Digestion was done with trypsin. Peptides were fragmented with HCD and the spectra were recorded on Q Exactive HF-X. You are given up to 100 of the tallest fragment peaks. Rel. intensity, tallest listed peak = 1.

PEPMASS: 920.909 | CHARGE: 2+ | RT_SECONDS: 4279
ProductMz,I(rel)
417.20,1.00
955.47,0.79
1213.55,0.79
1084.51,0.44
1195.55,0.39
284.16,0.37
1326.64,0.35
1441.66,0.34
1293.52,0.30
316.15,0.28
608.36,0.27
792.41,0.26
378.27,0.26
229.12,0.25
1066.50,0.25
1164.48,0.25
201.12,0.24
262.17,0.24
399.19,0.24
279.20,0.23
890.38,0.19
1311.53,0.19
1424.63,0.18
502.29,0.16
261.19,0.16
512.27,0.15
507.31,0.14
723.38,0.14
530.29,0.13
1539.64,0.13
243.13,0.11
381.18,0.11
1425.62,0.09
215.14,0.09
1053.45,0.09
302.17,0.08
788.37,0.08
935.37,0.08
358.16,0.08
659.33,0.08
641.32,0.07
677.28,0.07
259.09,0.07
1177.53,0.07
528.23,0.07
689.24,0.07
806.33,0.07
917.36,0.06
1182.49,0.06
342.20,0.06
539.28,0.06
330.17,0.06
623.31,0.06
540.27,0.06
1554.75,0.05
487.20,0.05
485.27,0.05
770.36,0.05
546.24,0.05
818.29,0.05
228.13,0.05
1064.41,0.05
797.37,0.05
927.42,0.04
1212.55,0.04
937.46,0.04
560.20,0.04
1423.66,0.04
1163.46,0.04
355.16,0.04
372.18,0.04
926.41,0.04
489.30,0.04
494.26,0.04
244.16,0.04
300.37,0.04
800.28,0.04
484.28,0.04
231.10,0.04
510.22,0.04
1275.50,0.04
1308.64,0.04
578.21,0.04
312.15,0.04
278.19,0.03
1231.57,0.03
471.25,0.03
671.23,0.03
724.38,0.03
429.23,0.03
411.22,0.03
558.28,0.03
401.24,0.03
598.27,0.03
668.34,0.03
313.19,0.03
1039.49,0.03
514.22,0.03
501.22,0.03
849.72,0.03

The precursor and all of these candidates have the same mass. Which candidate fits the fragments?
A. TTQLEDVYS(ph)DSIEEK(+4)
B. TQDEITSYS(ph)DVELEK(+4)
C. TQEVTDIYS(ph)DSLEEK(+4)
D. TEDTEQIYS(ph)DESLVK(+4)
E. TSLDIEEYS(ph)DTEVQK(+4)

E.

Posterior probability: 99%
Peak assignments: 201.12 (int(SL)), 215.14 (int(IE-CO)), 228.13 (int(VQ)), 229.12 (int(LD)), 231.10 (int(TE)), 243.13 (int(IE)), 259.09 (int(EE)), 261.19 (y2-H2O+), 262.17 (y2-NH3+), 279.20 (y2+), 284.16 (b3-H2O+), 302.17 (b3+), 312.15 (int(TEV-H2O)), 316.15 (int(SLD)), 330.17 (int(TEV)), 342.20 (int(LDI)), 358.16 (int(DIE)), 372.18 (int(IEE)), 378.27 (y3+), 399.19 (b4-H2O+), 417.20 (b4+), 429.23 (int(SLDI)), 471.25 (int(LDIE)), 487.20 (int(DIEE)), 489.30 (y4-H2O+), 502.29 (a5+), 507.31 (y4+), 512.27 (b5-H2O+), 530.29 (b5+), 608.36 (y5+), 641.32 (b6-H2O+), 659.33 (b6+), 723.38 (y6+), 770.36 (b7-H2O+), 788.37 (b7+), 792.41 (y7-H3PO4+), 890.38 (y7+), 955.47 (y8-H3PO4+), 1053.45 (y8+), 1084.51 (y9-H3PO4+), 1164.48 (y9-H2O+), 1182.49 (y9+), 1213.55 (y10-H3PO4+), 1293.52 (y10-H2O+), 1311.53 (y10+), 1326.64 (y11-H3PO4+), 1424.63 (y11+), 1441.66 (y12-H3PO4+), 1539.64 (y12+), 1554.75 (y13-H3PO4+)